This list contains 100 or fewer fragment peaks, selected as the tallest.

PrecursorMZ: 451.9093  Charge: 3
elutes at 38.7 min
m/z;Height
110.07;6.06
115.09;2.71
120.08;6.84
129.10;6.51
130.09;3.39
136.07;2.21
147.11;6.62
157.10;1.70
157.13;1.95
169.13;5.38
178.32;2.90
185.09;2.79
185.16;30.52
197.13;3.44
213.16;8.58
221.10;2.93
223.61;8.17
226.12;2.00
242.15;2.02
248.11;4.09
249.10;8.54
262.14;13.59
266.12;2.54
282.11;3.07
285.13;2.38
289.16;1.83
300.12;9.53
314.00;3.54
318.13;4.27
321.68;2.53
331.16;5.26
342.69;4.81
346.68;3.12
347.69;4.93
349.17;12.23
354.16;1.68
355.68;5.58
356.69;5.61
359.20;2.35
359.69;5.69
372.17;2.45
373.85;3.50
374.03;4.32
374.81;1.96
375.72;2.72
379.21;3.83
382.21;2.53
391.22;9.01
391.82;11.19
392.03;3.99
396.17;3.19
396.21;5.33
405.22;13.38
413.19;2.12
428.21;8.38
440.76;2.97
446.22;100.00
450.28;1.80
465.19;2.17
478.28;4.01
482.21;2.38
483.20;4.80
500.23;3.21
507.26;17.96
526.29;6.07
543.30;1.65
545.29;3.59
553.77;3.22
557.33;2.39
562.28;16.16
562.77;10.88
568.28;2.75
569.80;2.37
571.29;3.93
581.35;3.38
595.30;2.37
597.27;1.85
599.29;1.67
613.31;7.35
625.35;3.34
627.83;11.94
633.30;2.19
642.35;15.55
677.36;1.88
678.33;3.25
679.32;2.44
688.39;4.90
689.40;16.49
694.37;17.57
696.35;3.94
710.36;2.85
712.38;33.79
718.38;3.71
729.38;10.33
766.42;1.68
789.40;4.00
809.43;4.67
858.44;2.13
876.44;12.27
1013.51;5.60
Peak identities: y1 +K (147.11), y2 +D (262.14), y3 +S (349.17), y4 +P (446.22), y4 2+ (223.61), y5 +V (545.29), y6 +P (642.35), y6 2+ (321.68), y7 +S (729.38), y8 +F (876.44), y9 +H (1013.51), y9 2+ (507.26), y10 2+ +Q (571.29), y11 2+ +L (627.83), b2 +VL (213.16), b4 +QH (478.28), b5 +F (625.35), b6 +S (712.38), b6 2+ (356.69), b7 +P (809.43), b7 2+ (405.22), y1-H2O (129.10), y1-NH3 (130.09), y3-H2O (331.16), y4-H2O (428.21), y10-H2O 2+ (562.28), y10-NH3 2+ (562.77), b6-H2O (694.37), b6-H2O 2+ (347.69), b7-H2O 2+ (396.21), b11-H2O 2+ (595.30), a2 (185.16), a4 (450.28), precursor 2+ (677.36), internal-SP-CO (157.10), internal-PV-CO (169.13), internal-SP (185.09), internal-PV (197.13), internal-LQ (242.15), internal-QH (266.12), internal-PSD-H2O (282.11), internal-HF (285.13), internal-PSD (300.12), internal-HFS-H2O (354.16), internal-HFS (372.17), internal-LQH (379.21), internal-QHF (413.19), internal-QHFS (500.23), imm(H) (110.07), imm(F) (120.08)
ID: VLQHFSPVPSDK (0.99)
Calculated monoisotopic mass: 1352.7089 Da
Bonds covered: 11 of 11
Order taken from the database: none

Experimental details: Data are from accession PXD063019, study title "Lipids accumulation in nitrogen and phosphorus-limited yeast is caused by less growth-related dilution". Species in the dataset: Yarrowia lipolytica and Rhodotorula toruloides. Sample conditions: strain: IFO0880; material: cells; method: label-free data-dependent acquisition, Orbitrap Fusion Lumos. Proteolytic enzyme: trypsin. Fragmented by HCD.